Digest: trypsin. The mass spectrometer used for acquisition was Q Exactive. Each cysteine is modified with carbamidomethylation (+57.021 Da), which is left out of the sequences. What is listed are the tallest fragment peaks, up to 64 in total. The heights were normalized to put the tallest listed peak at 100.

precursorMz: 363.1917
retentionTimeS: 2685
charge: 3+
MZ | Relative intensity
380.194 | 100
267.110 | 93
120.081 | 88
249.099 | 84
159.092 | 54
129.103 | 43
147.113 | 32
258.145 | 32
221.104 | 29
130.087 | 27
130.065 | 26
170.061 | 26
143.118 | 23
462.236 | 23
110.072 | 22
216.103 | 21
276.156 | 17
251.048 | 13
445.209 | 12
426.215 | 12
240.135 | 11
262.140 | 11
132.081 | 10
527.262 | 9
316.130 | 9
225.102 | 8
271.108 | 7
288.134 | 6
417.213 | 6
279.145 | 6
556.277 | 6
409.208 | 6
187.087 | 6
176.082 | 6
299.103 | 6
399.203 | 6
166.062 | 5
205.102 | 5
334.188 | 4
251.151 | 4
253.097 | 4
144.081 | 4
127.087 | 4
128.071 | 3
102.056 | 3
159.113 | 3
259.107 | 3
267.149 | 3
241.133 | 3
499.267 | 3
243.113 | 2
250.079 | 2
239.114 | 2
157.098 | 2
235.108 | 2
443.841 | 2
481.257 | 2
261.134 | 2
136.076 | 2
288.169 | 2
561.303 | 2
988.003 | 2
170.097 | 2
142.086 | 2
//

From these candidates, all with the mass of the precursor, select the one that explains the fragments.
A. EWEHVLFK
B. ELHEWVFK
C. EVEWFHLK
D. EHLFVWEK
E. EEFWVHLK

D, peptide EHLFVWEK. Totals of matched b and y ions: 2 for A, 2 for B, 1 for C, 7 for D and 1 for E.

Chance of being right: 0.99
Fragment ions: [(102.056, "a1"), (110.072, "Imm-H"), (120.081, "Imm-F"), (129.103, "y1-H2O"), (130.087, "y1-NH3"), (147.113, "y1"), (159.092, "Imm-W"), (239.114, "a2"), (249.099, "b2-H2O"), (251.151, "HL internal"), (258.145, "y2-H2O"), (267.110, "b2"), (276.156, "y2"), (288.134, "WE-CO internal"), (316.130, "WE internal"), (380.194, "b3"), (445.209, "y3-NH3"), (462.236, "y3"), (499.267, "a4"), (527.262, "b4"), (561.303, "y4")]